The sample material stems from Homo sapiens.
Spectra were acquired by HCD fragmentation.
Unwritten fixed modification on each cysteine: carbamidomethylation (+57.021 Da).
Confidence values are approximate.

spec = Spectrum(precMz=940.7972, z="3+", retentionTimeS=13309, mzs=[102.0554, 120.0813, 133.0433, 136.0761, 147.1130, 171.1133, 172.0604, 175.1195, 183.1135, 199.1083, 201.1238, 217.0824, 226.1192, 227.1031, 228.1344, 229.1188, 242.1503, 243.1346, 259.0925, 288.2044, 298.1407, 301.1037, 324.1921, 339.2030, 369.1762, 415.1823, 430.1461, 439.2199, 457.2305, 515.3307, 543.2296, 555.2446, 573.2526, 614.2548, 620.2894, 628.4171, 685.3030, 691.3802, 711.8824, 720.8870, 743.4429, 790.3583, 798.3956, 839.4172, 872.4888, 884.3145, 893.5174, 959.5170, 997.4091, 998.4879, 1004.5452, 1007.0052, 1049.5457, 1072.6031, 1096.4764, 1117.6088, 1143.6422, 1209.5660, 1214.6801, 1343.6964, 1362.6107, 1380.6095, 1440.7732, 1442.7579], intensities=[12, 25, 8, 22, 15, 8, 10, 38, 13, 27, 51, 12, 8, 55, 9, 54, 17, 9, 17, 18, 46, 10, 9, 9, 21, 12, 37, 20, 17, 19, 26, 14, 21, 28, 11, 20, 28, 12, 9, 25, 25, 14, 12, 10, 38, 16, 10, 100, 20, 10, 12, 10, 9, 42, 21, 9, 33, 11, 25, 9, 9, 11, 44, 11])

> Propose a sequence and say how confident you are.
  EVLDYSTPTTN(deam)GTPEAALSEDINLIR, 0.99

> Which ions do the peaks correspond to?
175.1195 = y1, 288.2044 = y2, 515.3307 = y4, 628.4171 = y5, 743.4429 = y6, 872.4888 = y7, 959.5170 = y8, 1072.6031 = y9, 1143.6422 = y10, 1214.6801 = y11, 1440.7732 = y13, 720.8870 = y13++, 1007.0052 = y19++, 229.1188 = b2, 457.2305 = b4, 620.2894 = b5, 1380.6095 = b13, 711.8824 = y13-H2O++, 998.4879 = y19-NH3++, 324.1921 = b3-H2O, 439.2199 = b4-H2O, 790.3583 = b7-H2O, 1362.6107 = b13-H2O, 102.0554 = a1, 201.1238 = a2, 171.1133 = internal TP-CO, 199.1083 = internal TP, 217.0824 = internal TN(deam), 227.1031 = internal PE, 228.1344 = internal IN, 298.1407 = internal PEA, 369.1762 = internal PEAA, 415.1823 = internal PTTN(deam), 573.2526 = internal PTTN(deam)GT, 136.0761 = imm(Y)

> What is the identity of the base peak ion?
Peak at m/z 959.5170, assigned y8: the last 8 residues (SEDINLIR), charge 1+.

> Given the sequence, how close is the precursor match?
The error is -0.5 ppm, given a calculated m/z of 940.7977.

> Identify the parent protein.
Signal recognition particle receptor subunit alpha (SRPRA, P08240), residues 257 to 282.